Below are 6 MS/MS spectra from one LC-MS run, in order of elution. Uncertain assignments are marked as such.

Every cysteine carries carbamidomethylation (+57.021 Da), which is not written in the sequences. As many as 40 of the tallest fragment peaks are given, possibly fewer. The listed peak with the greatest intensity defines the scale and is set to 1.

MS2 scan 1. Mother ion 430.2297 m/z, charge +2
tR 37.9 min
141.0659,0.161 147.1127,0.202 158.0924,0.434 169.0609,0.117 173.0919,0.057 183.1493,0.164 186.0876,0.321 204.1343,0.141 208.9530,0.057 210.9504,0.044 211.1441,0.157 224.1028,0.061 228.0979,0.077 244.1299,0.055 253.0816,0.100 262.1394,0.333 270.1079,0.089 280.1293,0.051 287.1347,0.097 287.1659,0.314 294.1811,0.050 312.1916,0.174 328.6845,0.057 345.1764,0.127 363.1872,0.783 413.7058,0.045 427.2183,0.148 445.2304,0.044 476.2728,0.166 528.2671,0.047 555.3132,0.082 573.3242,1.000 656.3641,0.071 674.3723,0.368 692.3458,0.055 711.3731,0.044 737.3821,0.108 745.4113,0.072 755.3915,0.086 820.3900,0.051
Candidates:
1) NATPITN(+0.98)K [99%]
Precursor error: +0.2 ppm; Intensity explained: 82%
What each peak is:
147.1127,y1
262.1394,y2
363.1872,y3
476.2728,y4
573.3242,y5
287.1659,y5++
674.3723,y6
745.4113,y7
186.0876,b2
287.1347,b3
244.1299,y2-H2O
345.1764,y3-H2O
555.3132,y5-H2O
656.3641,y6-H2O
328.6845,y6-H2O++
169.0609,b2-NH3
270.1079,b3-NH3
158.0924,a2
173.0919,AT internal
183.1493,PI-CO internal
211.1441,PI internal
294.1811,TPI-H2O internal
312.1916,TPI internal
427.2183,PITN(+0.98) internal

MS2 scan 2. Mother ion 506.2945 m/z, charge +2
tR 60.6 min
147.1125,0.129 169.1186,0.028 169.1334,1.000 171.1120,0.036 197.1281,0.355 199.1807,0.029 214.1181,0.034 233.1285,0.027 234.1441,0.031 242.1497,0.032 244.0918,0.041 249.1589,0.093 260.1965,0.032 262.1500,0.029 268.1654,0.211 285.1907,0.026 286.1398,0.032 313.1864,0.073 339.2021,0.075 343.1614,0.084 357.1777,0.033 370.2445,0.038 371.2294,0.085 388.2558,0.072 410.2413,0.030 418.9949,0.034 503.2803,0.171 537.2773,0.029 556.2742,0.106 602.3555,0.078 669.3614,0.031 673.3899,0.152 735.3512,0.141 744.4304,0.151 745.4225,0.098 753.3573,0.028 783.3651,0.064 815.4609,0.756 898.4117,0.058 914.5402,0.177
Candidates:
1) PVAAAVDQIK [99%]
Precursor error: -1.6 ppm; Intensity explained: 82%
What each peak is:
147.1125,y1
260.1965,y2
388.2558,y3
503.2803,y4
602.3555,y5
673.3899,y6
744.4304,y7
815.4609,y8
914.5402,y9
197.1281,b2
268.1654,b3
339.2021,b4
410.2413,b5
370.2445,y3-H2O
371.2294,y3-NH3
169.1334,a2
171.1120,VA internal
214.1181,AAA internal
242.1497,QI internal
244.0918,DQ internal
286.1398,AVD internal
313.1864,VAAA internal
343.1614,VDQ internal
357.1777,DQI internal

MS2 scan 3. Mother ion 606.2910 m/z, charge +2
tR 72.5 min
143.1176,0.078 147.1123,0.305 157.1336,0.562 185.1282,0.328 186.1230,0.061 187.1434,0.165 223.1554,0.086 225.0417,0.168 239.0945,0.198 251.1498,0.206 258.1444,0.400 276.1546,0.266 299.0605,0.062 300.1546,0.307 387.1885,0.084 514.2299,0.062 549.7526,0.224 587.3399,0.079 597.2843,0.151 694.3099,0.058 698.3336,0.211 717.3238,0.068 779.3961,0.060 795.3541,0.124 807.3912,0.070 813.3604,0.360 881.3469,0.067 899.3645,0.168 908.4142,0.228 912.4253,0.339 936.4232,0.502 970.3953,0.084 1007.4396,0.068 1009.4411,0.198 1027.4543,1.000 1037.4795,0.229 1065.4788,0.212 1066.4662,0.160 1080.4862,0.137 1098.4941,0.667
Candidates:
1) LADVDSAIEEK + a sodium ion in place of a proton (+21.982 Da) (site open) [90%]
What each peak is:
147.1123,y1
276.1546,y2
813.3604,y7
912.4253,y8
1027.4543,y9
514.2299,y9++
1098.4941,y10
549.7526,y10++
185.1282,b2
300.1546,b3
694.3099,b7
807.3912,b8
936.4232,b9
1065.4788,b10
258.1444,y2-H2O
387.1885,y3-H2O
795.3541,y7-H2O
1009.4411,y9-H2O
1080.4862,y10-H2O
157.1336,a2
1037.4795,a10
597.2843,prec-H2O++

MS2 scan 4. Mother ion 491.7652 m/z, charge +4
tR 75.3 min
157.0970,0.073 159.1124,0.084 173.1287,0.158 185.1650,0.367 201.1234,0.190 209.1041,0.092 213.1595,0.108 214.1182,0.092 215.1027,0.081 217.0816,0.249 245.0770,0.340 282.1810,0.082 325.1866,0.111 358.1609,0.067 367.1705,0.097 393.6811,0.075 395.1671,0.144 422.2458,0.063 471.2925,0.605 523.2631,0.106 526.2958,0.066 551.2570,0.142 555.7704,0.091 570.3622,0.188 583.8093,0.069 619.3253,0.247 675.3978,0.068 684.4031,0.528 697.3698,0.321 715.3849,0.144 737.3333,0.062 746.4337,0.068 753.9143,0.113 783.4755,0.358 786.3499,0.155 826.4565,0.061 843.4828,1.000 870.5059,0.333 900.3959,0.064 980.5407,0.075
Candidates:
1) IVDELGVADAHPAGARPFK picked at isotope +1 [99%]
Intensity explained: 39%
What each peak is:
675.3978,y6
746.4337,y7
843.4828,y8
422.2458,y8++
980.5407,y9
526.2958,y10++
583.8093,y11++
619.3253,y12++
697.3698,y14++
753.9143,y15++
213.1595,b2
826.4565,y8-NH3
185.1650,a2
358.1609,DEL internal
395.1671,ADAH internal

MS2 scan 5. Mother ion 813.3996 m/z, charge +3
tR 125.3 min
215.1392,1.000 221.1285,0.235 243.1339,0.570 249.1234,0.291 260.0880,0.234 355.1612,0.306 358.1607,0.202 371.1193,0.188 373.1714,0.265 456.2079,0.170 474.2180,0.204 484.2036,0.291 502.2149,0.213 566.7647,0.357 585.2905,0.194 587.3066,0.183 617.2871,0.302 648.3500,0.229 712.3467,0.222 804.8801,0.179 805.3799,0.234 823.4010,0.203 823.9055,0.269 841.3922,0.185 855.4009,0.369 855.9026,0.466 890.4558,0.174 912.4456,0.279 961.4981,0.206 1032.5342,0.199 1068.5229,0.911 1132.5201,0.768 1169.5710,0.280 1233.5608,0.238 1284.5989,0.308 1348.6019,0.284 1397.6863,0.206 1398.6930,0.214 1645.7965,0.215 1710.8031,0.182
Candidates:
1) IEDGSLITFLDTPGHEAFTAM(+15.99)R picked at isotope +1 [75%]
2) LEDGSLITFLDTPGHEAFTAM(+15.99)R picked at isotope +1 [15%]
Leucine and isoleucine cannot be told apart here.
What each peak is (top candidate):
712.3467,y6
841.3922,y7
1132.5201,y10
566.7647,y10++
1233.5608,y11
617.2871,y11++
1348.6019,y12
804.8801,y14++
855.4009,y15++
243.1339,b2
358.1607,b3
502.2149,b5
648.3500,y6-CH4SO
1068.5229,y10-CH4SO
1169.5710,y11-CH4SO
585.2905,y11-CH4SO++
1284.5989,y12-CH4SO
1397.6863,y13-CH4SO
1645.7965,y15-CH4SO
823.4010,y15-CH4SO++
484.2036,b5-H2O
215.1392,a2
474.2180,a5
221.1285,TF-CO internal
249.1234,TF internal
260.0880,DGS internal
373.1714,DGSL internal
805.3799,y14++ 13C
823.9055,y15-CH4SO++ 13C
855.9026,y15++ 13C
1398.6930,y13-CH4SO 13C

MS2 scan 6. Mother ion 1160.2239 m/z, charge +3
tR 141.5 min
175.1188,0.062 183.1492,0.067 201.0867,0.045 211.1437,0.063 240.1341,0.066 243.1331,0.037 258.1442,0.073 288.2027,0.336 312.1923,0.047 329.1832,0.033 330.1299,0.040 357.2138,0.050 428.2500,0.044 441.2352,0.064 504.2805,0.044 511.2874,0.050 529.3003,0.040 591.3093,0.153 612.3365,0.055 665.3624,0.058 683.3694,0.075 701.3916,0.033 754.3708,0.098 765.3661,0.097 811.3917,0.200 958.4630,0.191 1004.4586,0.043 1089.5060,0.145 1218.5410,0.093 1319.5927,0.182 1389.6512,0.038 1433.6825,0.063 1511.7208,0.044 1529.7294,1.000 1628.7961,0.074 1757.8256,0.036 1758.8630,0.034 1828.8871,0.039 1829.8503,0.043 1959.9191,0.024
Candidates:
1) GSIVATTAFEGNCVIEAEVPLTEMFGYSTDLR picked at isotope +1 [98%]
Intensity explained: 93%
What each peak is:
175.1188,y1
288.2027,y2
504.2805,y4
591.3093,y5
754.3708,y6
811.3917,y7
958.4630,y8
1089.5060,y9
1218.5410,y10
1319.5927,y11
1529.7294,y13
765.3661,y13++
1628.7961,y14
1757.8256,y15
1828.8871,y16
258.1442,b3
357.2138,b4
428.2500,b5
529.3003,b6
701.3916,b8
1511.7208,y13-H2O
240.1341,b3-H2O
511.2874,b6-H2O
612.3365,b7-H2O
683.3694,b8-H2O
1389.6512,b14-H2O
183.1492,PL-CO internal
201.0867,EA internal
211.1437,PL internal
243.1331,IE internal
312.1923,PLT internal
330.1299,EAE internal
441.2352,PLTE internal

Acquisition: Sample details: organism: Bdellovibrio bacteriovorus; material: cells; extract: whole cell extract; method: Q Exactive, HCD, 120 min gradient. The protein sample was treated with trypsin for digestion. Acquired with HCD fragmentation.